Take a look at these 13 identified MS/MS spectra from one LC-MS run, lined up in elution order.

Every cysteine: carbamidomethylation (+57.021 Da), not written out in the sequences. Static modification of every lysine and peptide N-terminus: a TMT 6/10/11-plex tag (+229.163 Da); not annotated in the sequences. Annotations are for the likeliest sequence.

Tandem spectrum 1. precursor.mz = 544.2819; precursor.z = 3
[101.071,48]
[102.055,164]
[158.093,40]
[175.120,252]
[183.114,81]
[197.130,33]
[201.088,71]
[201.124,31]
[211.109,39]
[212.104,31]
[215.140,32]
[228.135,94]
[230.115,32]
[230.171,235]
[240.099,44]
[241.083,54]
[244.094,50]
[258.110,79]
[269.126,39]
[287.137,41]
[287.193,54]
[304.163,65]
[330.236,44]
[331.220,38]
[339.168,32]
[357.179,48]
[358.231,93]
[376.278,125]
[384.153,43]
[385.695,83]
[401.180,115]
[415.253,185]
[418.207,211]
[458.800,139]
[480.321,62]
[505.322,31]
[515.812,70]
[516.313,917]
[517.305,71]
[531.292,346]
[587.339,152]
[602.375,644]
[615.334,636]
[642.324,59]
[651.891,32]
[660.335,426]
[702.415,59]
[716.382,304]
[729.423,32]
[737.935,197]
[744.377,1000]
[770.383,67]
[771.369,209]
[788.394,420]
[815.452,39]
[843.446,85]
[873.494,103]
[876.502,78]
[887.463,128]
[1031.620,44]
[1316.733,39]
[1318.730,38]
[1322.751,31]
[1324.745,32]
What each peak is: 175.120 y1 +R, 304.163 y2 +E, 418.207 y3 +N, 531.292 y4 +I, 660.335 y5 +E, 788.394 y6 +Q, 887.463 y7 +V, 287.193 b1 +G, 358.231 b2 +A, 415.253 b3 +G, 615.334 b5 +EA, 744.377 b6 +E, 843.446 b7 +V, 158.093 y1-NH3, 287.137 y2-NH3, 401.180 y3-NH3, 642.324 y5-H2O, 770.383 y6-H2O, 771.369 y6-NH3, 385.695 y6-H2O^2, 330.236 a2, 587.339 a5, 716.382 a6, 815.452 a7, 201.088 int EA, 228.135 int VQ, 230.115 int QE-CO, 240.099 int QE-H2O, 244.094 int NE, 258.110 int QE, 339.168 int EVQ-H2O, 357.179 int EVQ, 101.071 immonium Q, 102.055 immonium E, 230.171 cleaved tag
Suggested sequence: GAGEAEVQEINER (99%)
Matched intensity: 65%

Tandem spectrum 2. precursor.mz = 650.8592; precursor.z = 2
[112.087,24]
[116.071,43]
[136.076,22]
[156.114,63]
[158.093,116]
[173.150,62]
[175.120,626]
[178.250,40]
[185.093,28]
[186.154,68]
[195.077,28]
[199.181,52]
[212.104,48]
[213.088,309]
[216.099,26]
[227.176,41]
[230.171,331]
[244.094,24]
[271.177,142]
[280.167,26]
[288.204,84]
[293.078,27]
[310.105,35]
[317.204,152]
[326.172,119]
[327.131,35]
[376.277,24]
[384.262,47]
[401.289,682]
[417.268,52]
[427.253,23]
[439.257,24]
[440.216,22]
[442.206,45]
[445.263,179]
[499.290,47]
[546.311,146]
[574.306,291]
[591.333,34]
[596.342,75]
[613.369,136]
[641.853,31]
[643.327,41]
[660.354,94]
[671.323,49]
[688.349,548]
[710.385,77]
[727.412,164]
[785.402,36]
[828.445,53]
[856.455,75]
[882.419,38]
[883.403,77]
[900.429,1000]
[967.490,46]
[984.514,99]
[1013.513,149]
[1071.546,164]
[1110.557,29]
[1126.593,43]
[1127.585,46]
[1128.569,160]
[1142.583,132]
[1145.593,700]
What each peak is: 175.120 y1 +R, 288.204 y2 +L, 401.289 y3 +I, 613.369 y5 +PD, 727.412 y6 +N, 856.455 y7 +E, 984.514 y8 +Q, 317.204 b1 +S, 445.263 b2 +Q, 574.306 b3 +E, 688.349 b4 +N, 785.402 b5 +P, 900.429 b6 +D, 1013.513 b7 +I, 1126.593 b8 +L, 158.093 y1-NH3, 271.177 y2-NH3, 384.262 y3-NH3, 499.290 y4-NH3, 596.342 y5-NH3, 710.385 y6-NH3, 967.490 y8-NH3, 427.253 b2-H2O, 671.323 b4-NH3, 882.419 b6-H2O, 883.403 b6-NH3, 417.268 a2, 546.311 a3, 660.354 a4, 641.853 precursor-H2O^2, 185.093 int PD-CO, 199.181 int IL-CO, 212.104 int NP, 213.088 int PD, 216.099 int EN-CO, 227.176 int IL, 244.094 int EN, 326.172 int PDI, 327.131 int NPD, 439.257 int PDIL, 440.216 int NPDI, 112.087 immonium R-NH3, 230.171 cleaved tag
Suggested sequence: SQENPDILR (99%)
Matched intensity: 78%

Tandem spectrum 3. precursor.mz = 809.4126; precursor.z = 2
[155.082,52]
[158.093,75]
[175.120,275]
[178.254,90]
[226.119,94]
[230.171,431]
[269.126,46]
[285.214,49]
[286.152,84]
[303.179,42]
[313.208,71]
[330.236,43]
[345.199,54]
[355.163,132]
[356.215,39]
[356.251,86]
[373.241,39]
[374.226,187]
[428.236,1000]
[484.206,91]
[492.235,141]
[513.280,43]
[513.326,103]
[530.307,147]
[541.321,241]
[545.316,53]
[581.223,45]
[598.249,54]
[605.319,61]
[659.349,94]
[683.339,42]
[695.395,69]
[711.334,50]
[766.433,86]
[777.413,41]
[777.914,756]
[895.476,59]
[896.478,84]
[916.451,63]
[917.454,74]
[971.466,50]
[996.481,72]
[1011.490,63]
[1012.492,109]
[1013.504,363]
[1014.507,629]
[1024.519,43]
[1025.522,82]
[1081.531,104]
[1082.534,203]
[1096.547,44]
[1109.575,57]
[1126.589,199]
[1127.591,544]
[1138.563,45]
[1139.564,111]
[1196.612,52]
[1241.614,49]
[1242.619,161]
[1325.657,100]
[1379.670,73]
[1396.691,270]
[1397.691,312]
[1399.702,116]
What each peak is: 175.120 y1 +R, 303.179 y2 +Q, 530.307 y4 +NL, 659.349 y5 +E, 916.451 y8 +GAE, 1013.504 y9 +P, 1126.589 y10 +I, 1241.614 y11 +D, 492.235 b2 +M[Oxidation]D, 605.319 b3 +I, 158.093 y1-NH3, 286.152 y2-NH3, 513.280 y4-NH3, 996.481 y9-NH3, 428.236 b2-CH4SO, 541.321 b3-CH4SO, 695.395 b5-CH4SO, 766.433 b6-CH4SO, 895.476 b7-CH4SO, 1024.519 b8-CH4SO, 1138.563 b9-CH4SO, 777.413 precursor-CH4SO^2, 230.171 cleaved tag, 917.454 y8 13C
Suggested sequence: M[Oxidation]DIPGAEENLQR (99%)
Matched intensity: 42%

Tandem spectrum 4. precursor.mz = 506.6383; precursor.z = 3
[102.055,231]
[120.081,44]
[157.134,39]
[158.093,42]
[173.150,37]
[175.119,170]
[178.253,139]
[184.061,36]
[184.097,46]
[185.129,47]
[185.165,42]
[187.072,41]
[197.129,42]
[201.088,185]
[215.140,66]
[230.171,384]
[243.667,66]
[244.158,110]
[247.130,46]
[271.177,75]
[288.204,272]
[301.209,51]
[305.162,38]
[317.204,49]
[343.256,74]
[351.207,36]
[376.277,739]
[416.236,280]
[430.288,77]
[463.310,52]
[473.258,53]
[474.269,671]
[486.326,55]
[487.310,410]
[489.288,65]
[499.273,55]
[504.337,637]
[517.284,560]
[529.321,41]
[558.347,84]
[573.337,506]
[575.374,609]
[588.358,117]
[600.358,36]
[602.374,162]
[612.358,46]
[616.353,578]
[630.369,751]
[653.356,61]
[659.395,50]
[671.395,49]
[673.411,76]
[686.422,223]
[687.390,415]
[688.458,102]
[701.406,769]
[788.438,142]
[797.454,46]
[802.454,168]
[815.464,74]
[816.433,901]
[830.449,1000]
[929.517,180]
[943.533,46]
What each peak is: 376.277 y1 +K, 504.337 y2 +Q, 575.374 y3 +A, 688.458 y4 +L, 301.209 b1 +A, 416.236 b2 +D, 517.284 b3 +T, 630.369 b4 +L, 701.406 b5 +A, 830.449 b6 +E, 943.533 b7 +L, 486.326 y2-H2O, 487.310 y2-NH3, 244.158 y2-NH3^2, 558.347 y3-NH3, 499.273 b3-H2O, 612.358 b4-H2O, 489.288 a3, 602.374 a4, 673.411 a5, 802.454 a6, 157.134 int LA-CO, 185.129 int LA, 197.129 int TL-H2O, 201.088 int AE, 215.140 int TL, 102.055 immonium E, 230.171 cleaved tag
Suggested sequence: ADTLAELAQK (99%)
Matched intensity: 58%

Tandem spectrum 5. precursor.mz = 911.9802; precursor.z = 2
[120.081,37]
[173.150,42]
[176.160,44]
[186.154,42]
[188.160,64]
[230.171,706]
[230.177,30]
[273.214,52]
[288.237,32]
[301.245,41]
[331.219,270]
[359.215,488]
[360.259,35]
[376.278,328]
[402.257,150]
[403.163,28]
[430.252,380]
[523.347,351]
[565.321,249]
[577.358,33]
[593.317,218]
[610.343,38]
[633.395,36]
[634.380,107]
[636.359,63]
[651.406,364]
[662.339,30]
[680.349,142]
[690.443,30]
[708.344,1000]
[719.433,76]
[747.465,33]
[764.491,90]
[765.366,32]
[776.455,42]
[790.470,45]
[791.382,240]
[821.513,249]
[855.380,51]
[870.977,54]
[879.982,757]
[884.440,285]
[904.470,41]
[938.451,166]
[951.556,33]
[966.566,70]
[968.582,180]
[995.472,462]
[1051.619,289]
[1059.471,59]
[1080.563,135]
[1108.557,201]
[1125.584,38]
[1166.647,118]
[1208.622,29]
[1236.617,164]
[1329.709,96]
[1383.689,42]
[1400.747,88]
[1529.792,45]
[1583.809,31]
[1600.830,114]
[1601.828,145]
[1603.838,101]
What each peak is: 376.278 y1 +K, 523.347 y2 +F, 651.406 y3 +Q, 764.491 y4 +I, 821.513 y5 +G, 968.582 y6 +F, 359.215 b1 +E, 430.252 b2 +A, 593.317 b3 +Y, 708.344 b4 +D, 855.380 b5 +M[Oxidation], 1059.471 b7 +FG, 633.395 y3-H2O, 634.380 y3-NH3, 747.465 y4-NH3, 951.556 y6-NH3, 1051.619 y7-CH4SO, 1166.647 y8-CH4SO, 1329.709 y9-CH4SO, 1400.747 y10-CH4SO, 791.382 b5-CH4SO, 938.451 b6-CH4SO, 995.472 b7-CH4SO, 1108.557 b8-CH4SO, 1236.617 b9-CH4SO, 1383.689 b10-CH4SO, 331.219 a1, 402.257 a2, 565.321 a3, 680.349 a4, 879.982 precursor-CH4SO^2, 120.081 immonium F, 230.171 cleaved tag
Suggested sequence: EAYDM[Oxidation]FGIQFK (99%)
Matched intensity: 81%

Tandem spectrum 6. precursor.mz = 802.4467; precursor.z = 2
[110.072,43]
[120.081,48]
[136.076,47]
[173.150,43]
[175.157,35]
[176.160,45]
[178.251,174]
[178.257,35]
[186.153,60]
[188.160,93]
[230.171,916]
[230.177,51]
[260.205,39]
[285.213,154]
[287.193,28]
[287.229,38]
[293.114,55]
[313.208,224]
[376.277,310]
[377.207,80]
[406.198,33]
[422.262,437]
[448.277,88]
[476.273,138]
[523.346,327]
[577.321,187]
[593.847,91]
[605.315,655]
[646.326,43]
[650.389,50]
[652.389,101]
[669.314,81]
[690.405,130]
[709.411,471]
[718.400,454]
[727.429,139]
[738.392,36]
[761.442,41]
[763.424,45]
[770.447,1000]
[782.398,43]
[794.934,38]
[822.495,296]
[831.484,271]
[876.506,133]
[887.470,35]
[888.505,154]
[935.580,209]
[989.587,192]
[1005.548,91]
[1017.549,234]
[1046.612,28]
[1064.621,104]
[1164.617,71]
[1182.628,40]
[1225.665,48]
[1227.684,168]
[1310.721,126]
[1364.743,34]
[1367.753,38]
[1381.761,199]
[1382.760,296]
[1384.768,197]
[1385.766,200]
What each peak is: 376.277 y1 +K, 523.346 y2 +F, 652.389 y3 +E, 709.411 y4 +G, 822.495 y5 +L, 935.580 y6 +L, 1064.621 y7 +E, 1227.684 y8 +Y, 377.207 b1 +M[Oxidation], 669.314 b3 +YE, 782.398 b4 +L, 1046.612 y7-H2O, 476.273 b2-CH4SO, 605.315 b3-CH4SO, 718.400 b4-CH4SO, 831.484 b5-CH4SO, 888.505 b6-CH4SO, 1017.549 b7-CH4SO, 1164.617 b8-CH4SO, 770.447 precursor-CH4SO^2, 406.198 int YEL, 120.081 immonium F, 136.076 immonium Y, 230.171 cleaved tag
Suggested sequence: M[Oxidation]YELLGEFK (99%)
Matched intensity: 61%

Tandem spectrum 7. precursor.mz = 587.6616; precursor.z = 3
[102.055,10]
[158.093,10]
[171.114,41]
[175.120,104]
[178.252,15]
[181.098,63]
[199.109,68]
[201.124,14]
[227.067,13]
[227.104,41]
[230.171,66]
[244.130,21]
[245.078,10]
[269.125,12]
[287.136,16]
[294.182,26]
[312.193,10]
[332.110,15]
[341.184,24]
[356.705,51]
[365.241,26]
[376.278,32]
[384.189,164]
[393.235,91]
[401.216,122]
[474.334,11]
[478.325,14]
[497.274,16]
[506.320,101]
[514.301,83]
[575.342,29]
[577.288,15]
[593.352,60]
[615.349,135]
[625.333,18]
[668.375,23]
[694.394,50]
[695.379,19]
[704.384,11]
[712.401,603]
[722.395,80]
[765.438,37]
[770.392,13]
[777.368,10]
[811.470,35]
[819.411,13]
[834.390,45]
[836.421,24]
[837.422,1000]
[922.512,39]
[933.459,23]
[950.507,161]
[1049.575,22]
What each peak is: 175.120 y1 +R, 401.216 y3 +PE, 514.301 y4 +L, 615.349 y5 +T, 712.401 y6 +P, 356.705 y6^2, 811.470 y7 +V, 393.235 b1 +Y, 506.320 b2 +L, 593.352 b3 +S, 722.395 b4 +E, 837.422 b5 +D, 950.507 b6 +I, 1049.575 b7 +V, 158.093 y1-NH3, 287.136 y2-NH3, 384.189 y3-NH3, 497.274 y4-NH3, 694.394 y6-H2O, 695.379 y6-NH3, 575.342 b3-H2O, 704.384 b4-H2O, 819.411 b5-H2O, 365.241 a1, 478.325 a2, 922.512 a6, 171.114 int PT-CO, 181.098 int PT-H2O, 199.109 int PT, 201.124 int LS, 227.067 int ED-H2O, 227.104 int PE, 245.078 int ED, 294.182 int PTL-H2O, 312.193 int PTL, 332.110 int SED, 102.055 immonium E, 230.171 cleaved tag
Suggested sequence: YLSEDIVPTLPER (99%)
Matched intensity: 91%

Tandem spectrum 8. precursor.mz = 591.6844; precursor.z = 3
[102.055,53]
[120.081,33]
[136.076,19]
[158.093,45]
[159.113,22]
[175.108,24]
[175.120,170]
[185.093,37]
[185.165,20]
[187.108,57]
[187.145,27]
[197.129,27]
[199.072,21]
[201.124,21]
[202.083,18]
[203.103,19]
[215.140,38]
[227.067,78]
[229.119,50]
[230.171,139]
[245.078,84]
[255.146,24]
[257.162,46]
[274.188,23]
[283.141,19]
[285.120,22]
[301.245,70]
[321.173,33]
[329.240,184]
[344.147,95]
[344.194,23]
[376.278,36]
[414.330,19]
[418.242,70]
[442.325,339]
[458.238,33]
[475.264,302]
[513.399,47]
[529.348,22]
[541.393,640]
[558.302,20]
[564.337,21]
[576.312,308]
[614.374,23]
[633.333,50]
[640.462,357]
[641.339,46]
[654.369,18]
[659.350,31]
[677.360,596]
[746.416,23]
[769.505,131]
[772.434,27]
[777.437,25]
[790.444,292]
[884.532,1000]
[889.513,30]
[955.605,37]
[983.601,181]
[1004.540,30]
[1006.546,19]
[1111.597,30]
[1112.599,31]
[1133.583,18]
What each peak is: 175.120 y1 +R, 274.188 y2 +V, 418.242 y4 +GS, 475.264 y5 +G, 576.312 y6 +T, 677.360 y7 +T, 790.444 y8 +I, 889.513 y9 +V, 1004.540 y10 +D, 1133.583 y11 +E, 329.240 b1 +V, 442.325 b2 +L, 541.393 b3 +V, 640.462 b4 +V, 769.505 b5 +E, 884.532 b6 +D, 983.601 b7 +V, 158.093 y1-NH3, 257.162 y2-NH3, 344.194 y3-NH3, 458.238 y5-NH3, 558.302 y6-H2O, 659.350 y7-H2O, 772.434 y8-H2O, 301.245 a1, 414.330 a2, 513.399 a3, 955.605 a7, 159.113 int SV-CO, 175.108 int TT-CO, 185.093 int TT-H2O, 187.108 int SV, 187.145 int IT-CO, 197.129 int IT-H2O, 201.124 int VE-CO, 202.083 int GGS, 203.103 int TT, 215.140 int IT, 227.067 int ED-H2O, 229.119 int VE, 245.078 int ED, 344.147 int VED, 102.055 immonium E, 230.171 cleaved tag
Suggested sequence: VLVVEDVITTGGSVR (99%)
Matched intensity: 92%

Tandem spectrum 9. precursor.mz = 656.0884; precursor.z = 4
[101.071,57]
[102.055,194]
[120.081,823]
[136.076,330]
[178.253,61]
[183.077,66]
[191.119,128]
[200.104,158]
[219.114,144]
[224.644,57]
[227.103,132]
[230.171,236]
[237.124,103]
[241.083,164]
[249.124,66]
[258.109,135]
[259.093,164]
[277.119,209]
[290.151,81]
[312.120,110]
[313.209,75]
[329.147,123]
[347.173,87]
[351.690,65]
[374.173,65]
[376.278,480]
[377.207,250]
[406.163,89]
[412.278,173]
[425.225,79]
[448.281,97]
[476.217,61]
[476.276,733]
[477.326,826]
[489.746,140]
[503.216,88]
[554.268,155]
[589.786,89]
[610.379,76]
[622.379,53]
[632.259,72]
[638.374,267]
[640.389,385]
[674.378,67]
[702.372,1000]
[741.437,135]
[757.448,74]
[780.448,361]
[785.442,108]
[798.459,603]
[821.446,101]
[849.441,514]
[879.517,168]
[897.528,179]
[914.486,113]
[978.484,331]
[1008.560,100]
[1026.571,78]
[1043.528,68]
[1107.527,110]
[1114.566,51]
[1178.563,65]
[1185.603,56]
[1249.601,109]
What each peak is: 376.278 y1 +K, 477.326 y2 +T, 640.389 y3 +Y, 741.437 y4 +T, 798.459 y5 +G, 897.528 y6 +V, 1026.571 y7 +E, 377.207 b1 +M[Oxidation], 476.276 b2 +V, 702.372 b4 +PE, 849.441 b5 +F, 978.484 b6 +E, 1107.527 b7 +E, 1178.563 b8 +A, 1249.601 b9 +A, 622.379 y3-H2O, 780.448 y5-H2O, 879.517 y6-H2O, 1008.560 y7-H2O, 1114.566 y18-NH3^2, 412.278 b2-CH4SO, 638.374 b4-CH4SO, 785.442 b5-CH4SO, 914.486 b6-CH4SO, 1043.528 b7-CH4SO, 1185.603 b9-CH4SO, 448.281 a2, 674.378 a4, 821.446 a5, 191.119 int AF-CO, 200.104 int AQ, 219.114 int AF, 227.103 int PE, 241.083 int EE-H2O, 249.124 int EF-CO, 258.109 int QE, 259.093 int EE, 277.119 int EF, 290.151 int AAF, 329.147 int AQE, 347.173 int FAQ, 374.173 int PEF, 406.163 int EFE, 476.217 int FAQE, 503.216 int PEFE, 632.259 int PEFEE, 101.071 immonium Q, 102.055 immonium E, 120.081 immonium F, 136.076 immonium Y, 230.171 cleaved tag
Suggested sequence: M[Oxidation]VPEFEEAAFAQEVGTYTK (99%)
Matched intensity: 91%

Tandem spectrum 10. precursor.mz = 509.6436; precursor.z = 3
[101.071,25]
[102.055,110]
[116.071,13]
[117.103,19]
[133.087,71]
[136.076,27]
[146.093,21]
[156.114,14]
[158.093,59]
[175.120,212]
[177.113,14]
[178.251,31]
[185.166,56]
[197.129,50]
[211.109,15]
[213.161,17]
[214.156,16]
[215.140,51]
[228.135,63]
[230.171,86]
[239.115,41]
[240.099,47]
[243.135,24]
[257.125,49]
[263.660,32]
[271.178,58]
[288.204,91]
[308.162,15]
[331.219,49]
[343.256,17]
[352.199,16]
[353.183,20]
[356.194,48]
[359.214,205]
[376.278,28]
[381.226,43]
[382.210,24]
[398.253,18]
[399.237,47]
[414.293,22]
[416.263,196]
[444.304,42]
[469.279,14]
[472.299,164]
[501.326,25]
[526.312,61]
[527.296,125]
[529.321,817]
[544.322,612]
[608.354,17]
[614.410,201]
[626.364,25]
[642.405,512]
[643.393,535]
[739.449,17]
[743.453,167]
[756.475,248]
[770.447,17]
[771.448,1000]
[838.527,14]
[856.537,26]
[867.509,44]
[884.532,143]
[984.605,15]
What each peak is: 175.120 y1 +R, 288.204 y2 +L, 416.263 y3 +Q, 544.322 y4 +Q, 643.393 y5 +V, 756.475 y6 +I, 359.214 b1 +E, 472.299 b2 +L, 529.321 b3 +G, 642.405 b4 +L, 771.448 b5 +E, 884.532 b6 +I, 158.093 y1-NH3, 271.178 y2-NH3, 398.253 y3-H2O, 399.237 y3-NH3, 526.312 y4-H2O, 527.296 y4-NH3, 626.364 y5-NH3, 739.449 y6-NH3, 867.509 y7-H2O, 331.219 a1, 444.304 a2, 501.326 a3, 614.410 a4, 743.453 a5, 856.537 a6, 185.166 int IV-CO, 213.161 int IV, 215.140 int LE-CO, 228.135 int VQ, 243.135 int LE, 257.125 int QQ, 356.194 int VQQ, 469.279 int IVQQ, 101.071 immonium Q, 102.055 immonium E, 230.171 cleaved tag
Suggested sequence: ELGLEIVQQLR (99%)
Matched intensity: 90%

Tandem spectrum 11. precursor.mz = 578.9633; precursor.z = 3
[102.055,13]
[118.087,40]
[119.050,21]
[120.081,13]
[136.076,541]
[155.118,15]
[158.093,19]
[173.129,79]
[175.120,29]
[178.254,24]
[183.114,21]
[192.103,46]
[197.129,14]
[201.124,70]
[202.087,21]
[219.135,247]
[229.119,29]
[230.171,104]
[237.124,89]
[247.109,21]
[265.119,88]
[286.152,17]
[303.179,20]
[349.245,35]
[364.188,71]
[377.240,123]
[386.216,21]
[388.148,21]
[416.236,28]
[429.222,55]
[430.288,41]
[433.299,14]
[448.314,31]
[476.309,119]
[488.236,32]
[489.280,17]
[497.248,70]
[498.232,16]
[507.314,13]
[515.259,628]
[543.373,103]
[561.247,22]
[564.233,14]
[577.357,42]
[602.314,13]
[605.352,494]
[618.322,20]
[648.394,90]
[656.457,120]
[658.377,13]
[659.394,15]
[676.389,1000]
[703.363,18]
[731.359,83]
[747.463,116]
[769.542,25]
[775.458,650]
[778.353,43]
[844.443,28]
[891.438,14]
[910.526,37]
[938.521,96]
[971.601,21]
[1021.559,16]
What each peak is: 175.120 y1 +R, 489.280 y4 +LSN, 618.322 y5 +E, 778.353 y6 +C, 891.438 y7 +I, 416.236 b2 +AD, 602.314 b3 +W, 731.359 b4 +E, 844.443 b5 +I, 158.093 y1-NH3, 703.363 a4, 102.055 immonium E, 230.171 cleaved tag
Suggested sequence: ADWEIICELSNR (90%)
Matched intensity: 7%

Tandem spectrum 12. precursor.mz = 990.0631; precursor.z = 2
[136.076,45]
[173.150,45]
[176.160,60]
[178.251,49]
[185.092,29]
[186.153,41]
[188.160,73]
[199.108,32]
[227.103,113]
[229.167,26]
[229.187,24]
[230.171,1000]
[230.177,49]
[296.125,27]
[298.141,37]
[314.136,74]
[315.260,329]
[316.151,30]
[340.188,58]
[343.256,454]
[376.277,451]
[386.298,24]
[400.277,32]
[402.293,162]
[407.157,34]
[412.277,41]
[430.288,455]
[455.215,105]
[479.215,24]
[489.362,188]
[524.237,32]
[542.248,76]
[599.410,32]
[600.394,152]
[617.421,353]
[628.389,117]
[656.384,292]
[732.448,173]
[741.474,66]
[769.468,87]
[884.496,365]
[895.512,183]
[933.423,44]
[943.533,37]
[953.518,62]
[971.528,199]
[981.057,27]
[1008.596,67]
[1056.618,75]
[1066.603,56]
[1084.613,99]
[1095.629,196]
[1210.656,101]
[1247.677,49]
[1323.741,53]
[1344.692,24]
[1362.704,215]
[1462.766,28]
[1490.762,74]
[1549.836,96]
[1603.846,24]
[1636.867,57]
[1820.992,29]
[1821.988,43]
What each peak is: 376.277 y1 +K, 489.362 y2 +I, 617.421 y3 +Q, 732.448 y4 +D, 895.512 y5 +Y, 1008.596 y6 +L, 1095.629 y7 +S, 1210.656 y8 +D, 1323.741 y9 +I, 1549.836 y11 +PE, 1636.867 y12 +S, 343.256 b1 +L, 430.288 b2 +S, 656.384 b4 +PE, 769.468 b5 +I, 884.496 b6 +D, 971.528 b7 +S, 1084.613 b8 +L, 1247.677 b9 +Y, 1362.704 b10 +D, 1490.762 b11 +Q, 1603.846 b12 +I, 599.410 y3-H2O, 600.394 y3-NH3, 412.277 b2-H2O, 953.518 b7-H2O, 1066.603 b8-H2O, 1344.692 b10-H2O, 315.260 a1, 402.293 a2, 628.389 a4, 741.474 a5, 943.533 a7, 1056.618 a8, 1462.766 a11, 981.057 precursor-H2O^2, 185.092 int SP, 199.108 int PE-CO, 227.103 int PE, 296.125 int SPE-H2O, 298.141 int IDS-H2O, 314.136 int SPE, 316.151 int IDS, 340.188 int PEI, 407.157 int YDQ, 455.215 int PEID, 479.215 int DSLY, 542.248 int PEIDS, 136.076 immonium Y, 230.171 cleaved tag
Suggested sequence: LSPEIDSLYDQIK (99%)
Matched intensity: 93%

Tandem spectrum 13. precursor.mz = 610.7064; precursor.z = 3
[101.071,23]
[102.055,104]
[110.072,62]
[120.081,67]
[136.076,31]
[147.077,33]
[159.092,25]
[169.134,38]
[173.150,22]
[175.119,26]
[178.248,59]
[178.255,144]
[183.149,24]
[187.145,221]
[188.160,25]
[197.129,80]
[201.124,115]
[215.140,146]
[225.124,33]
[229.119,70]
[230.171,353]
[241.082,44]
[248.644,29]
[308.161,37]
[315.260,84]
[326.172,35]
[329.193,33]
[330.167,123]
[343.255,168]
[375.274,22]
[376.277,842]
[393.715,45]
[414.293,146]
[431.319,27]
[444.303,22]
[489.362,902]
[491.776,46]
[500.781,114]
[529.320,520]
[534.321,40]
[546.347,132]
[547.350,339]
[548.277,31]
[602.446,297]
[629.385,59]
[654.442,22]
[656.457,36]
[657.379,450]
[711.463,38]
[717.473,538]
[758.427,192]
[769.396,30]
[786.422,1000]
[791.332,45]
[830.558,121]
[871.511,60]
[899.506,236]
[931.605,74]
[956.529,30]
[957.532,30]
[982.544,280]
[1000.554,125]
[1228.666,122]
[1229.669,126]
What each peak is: 376.277 y1 +K, 489.362 y2 +L, 602.446 y3 +I, 717.473 y4 +D, 830.558 y5 +I, 931.605 y6 +T, 343.255 b1 +I, 414.293 b2 +A, 529.320 b3 +D, 657.379 b4 +Q, 786.422 b5 +E, 899.506 b6 +L, 1000.554 b7 +T, 1228.666 b9 +ID, 769.396 b5-NH3, 982.544 b7-H2O, 315.260 a1, 629.385 a4, 758.427 a5, 871.511 a6, 187.145 int LT-CO, 197.129 int LT-H2O, 201.124 int ID-CO, 215.140 int LT, 229.119 int ID, 330.167 int TID, 101.071 immonium Q, 102.055 immonium E, 230.171 cleaved tag, 1229.669 b9 13C
Suggested sequence: IADQELTIDILK (99%)
Matched intensity: 81%

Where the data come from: The biological source of the sample is Desulfitobacterium hafniense DCB-2. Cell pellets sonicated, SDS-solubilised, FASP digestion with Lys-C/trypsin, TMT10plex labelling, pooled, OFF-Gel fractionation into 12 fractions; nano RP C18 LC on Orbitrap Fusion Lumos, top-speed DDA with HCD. The sample: strain: DCB-2; material: cells; extract: OFF-Gel peptide fraction; fraction: 01. Enzymatic digestion was performed using trypsin. Acquisition: HCD on Orbitrap Fusion Lumos.